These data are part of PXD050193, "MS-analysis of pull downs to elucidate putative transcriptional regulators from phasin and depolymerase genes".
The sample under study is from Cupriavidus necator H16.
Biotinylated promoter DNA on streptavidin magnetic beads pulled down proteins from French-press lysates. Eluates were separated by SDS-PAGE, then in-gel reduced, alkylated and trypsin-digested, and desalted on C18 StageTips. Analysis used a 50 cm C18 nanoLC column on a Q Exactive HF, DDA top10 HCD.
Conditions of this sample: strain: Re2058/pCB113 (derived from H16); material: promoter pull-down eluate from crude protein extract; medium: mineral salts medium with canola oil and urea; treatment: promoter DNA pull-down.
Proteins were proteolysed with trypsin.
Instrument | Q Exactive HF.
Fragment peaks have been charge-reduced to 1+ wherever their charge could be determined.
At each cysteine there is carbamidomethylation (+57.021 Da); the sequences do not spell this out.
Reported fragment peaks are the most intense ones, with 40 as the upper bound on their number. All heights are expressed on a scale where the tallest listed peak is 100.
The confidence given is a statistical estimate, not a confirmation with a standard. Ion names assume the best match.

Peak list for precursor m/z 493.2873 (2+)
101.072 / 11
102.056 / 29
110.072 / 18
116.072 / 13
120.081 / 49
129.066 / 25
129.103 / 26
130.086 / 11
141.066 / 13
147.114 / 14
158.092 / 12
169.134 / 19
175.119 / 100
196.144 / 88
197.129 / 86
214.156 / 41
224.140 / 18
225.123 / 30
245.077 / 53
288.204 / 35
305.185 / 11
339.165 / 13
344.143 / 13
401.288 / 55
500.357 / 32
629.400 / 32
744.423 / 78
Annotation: 175.119: y1, 288.204: y2, 401.288: y3, 500.357: y4, 629.400: y5, 744.423: y6, 158.092: y1-NH3, 224.140: b2-H2O, 225.123: b2-NH3, 339.165: b3-H2O, 101.072: a1, 214.156: a2, 245.077: int DE, 102.056: immonium E
Candidate: QLDEVILR
Confidence: confident
Could also be: none found
PTMs: none
Intensity explained: 58%
Cleavages seen: 6 of 7
Protein: Glutamate synthase [NADPH] large chain (gltB1, Q0K672)
Observed mass: 984.560 Da
Order not fixed by the main ion series: Q1-L2